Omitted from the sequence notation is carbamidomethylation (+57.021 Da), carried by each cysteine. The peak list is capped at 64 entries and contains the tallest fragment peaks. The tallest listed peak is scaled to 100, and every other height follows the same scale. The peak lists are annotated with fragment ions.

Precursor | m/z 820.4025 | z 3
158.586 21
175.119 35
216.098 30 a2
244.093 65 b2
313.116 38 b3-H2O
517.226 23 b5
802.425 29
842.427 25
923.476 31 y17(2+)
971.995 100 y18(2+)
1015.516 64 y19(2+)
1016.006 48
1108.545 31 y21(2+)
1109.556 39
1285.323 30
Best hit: NESVSPPGSHKPNTAVAQAYYNK, 60%

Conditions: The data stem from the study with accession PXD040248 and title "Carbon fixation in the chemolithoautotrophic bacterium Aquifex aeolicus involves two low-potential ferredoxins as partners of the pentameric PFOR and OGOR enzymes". Sample species: Aquifex aeolicus. Digestion was done with trypsin. Mass spectrometer: Q Exactive. Fragmentation method: HCD.